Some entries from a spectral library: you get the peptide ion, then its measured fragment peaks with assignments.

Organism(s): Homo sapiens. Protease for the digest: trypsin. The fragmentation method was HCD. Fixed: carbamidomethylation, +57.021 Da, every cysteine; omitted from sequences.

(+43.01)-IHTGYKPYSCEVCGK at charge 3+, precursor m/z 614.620
129.102 | 40 a1
130.086 | 4 y1-NH3
136.076 | 15 immonium Y
147.113 | 7 y1
166.061 | 7
183.149 | 3
204.134 | 10 y2
207.076 | 3
211.144 | 3
223.156 | 3
224.103 | 5
233.128 | 12
234.123 | 3
239.114 | 9
242.113 | 6
251.150 | 20
260.197 | 15
261.122 | 3
292.165 | 7
294.155 | 17 b2
312.191 | 6
322.140 | 2 int TGY
324.227 | 8
327.202 | 8
355.197 | 24
364.165 | 15 y3
395.203 | 3 b3
425.274 | 6
452.220 | 2 b4
463.234 | 7 y4
468.281 | 7
470.333 | 49
527.356 | 7
550.232 | 13 y9++
553.370 | 8
556.580 | 28
562.585 | 21 y14+++
571.381 | 100
572.292 | 3
587.291 | 7
588.299 | 7
592.283 | 7 y5
593.276 | 2
594.275 | 18
597.275 | 3 b5-H2O
597.360 | 19
600.285 | 7
600.948 | 3
602.941 | 7
608.943 | 8 precursor-NH3+++
616.367 | 7
724.321 | 7 y12++
736.293 | 3 int PYSCEV
743.373 | 3 b6
752.302 | 10 y6
764.363 | 7
774.845 | 32 y13++
776.344 | 3
779.843 | 2
839.340 | 26 y7
843.878 | 3
893.408 | 8
1002.398 | 10 y8
1099.454 | 57 y9
Conf.: probable, 90%

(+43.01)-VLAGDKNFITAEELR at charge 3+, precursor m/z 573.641
120.081 | 95 immonium F
123.689 | 7
129.102 | 49
129.111 | 8
130.086 | 8
136.075 | 40
143.081 | 36 b1
143.117 | 17
145.096 | 7 int TA-CO
147.113 | 11
157.289 | 7
158.093 | 11 y1-NH3
171.148 | 6
173.092 | 8 int TA
175.119 | 64 y1
185.165 | 7
193.097 | 9
201.123 | 7
211.143 | 8
226.118 | 7
234.544 | 8
235.108 | 10
245.403 | 9
256.164 | 33 b2
288.204 | 47 y2
345.667 | 7
417.249 | 8 y3
468.534 | 7
546.290 | 15 y4
556.750 | 8
575.325 | 13
596.359 | 13
617.334 | 11 y5
618.328 | 9
718.374 | 100 y6
741.391 | 9 b7
831.454 | 10 y7
888.468 | 12 b8
978.521 | 10 y8
1689.437 | 9
Conf.: secure, 99%